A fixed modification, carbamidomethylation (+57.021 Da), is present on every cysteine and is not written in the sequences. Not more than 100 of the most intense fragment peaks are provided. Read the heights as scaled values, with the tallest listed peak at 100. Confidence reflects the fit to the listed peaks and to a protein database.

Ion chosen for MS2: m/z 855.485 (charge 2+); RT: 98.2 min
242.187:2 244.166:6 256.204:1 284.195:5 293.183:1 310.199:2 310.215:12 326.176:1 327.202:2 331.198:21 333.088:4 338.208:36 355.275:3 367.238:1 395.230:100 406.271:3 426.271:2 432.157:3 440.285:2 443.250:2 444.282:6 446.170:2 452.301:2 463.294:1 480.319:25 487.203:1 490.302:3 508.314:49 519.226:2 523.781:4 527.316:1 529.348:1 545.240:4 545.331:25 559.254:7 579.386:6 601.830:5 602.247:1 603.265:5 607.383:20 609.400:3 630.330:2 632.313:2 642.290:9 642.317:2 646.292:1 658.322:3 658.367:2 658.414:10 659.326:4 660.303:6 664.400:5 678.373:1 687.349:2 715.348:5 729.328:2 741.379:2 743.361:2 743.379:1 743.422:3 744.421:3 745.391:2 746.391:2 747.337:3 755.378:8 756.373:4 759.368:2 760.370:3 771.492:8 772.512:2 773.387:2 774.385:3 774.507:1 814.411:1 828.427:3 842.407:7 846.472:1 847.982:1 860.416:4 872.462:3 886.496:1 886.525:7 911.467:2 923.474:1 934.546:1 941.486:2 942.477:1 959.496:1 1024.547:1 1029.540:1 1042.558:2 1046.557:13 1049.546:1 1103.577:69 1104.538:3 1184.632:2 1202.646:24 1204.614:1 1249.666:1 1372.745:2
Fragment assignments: 244.17 (y(2)+), 331.20 (y(3)+), 444.28 (y(4)+), 545.33 (y(5)+), 658.41 (y(6)+), 771.49 (y(7)+), 886.53 (y(8)+), 1046.56 (y(9)+), 523.78 (y(9)++), 1103.58 (y(10)+), 1202.65 (y(11)+), 601.83 (y(11)++), 658.37 (y(12)++), 1372.75 (y(13)+), 743.42 (y(14)++), 338.21 (b(3)+), 395.23 (b(4)+), 508.31 (b(5)+), 607.38 (b(6)+), 664.40 (b(7)+), 426.27 (y(4)-H2O+), 527.32 (y(5)-H2O+), 1184.63 (y(11)-H2O+), 678.37 (y(13)-NH3++), 490.30 (b(5)-H2O+), 310.22 (a(3)+), 367.24 (a(4)+), 480.32 (a(5)+), 579.39 (a(6)+), 846.47 (parent-H2O++), 284.20 (ILG internal), 327.20 (GLVG internal), 333.09 (GCD internal), 432.16 (VGCD internal), 443.25 (DLLT internal), 446.17 (GCDL internal)
Putative IDs:
1) (pyro)-QILGLVGCDLLTISPK: confident, 99%
Modifications: cyclisation to pyroglutamate on the N-terminus
Monoisotopic mass: 1708.9433 Da
Intensity explained: 75%
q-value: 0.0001
Residues the ladder does not order: Q1-I2, P15-K16

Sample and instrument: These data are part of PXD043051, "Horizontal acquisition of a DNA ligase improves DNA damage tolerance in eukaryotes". Species: Adineta vaga. Recorded for this sample: material: whole animal soluble protein extract. Protease used: trypsin. Mass spectrometer used: timsTOF Pro.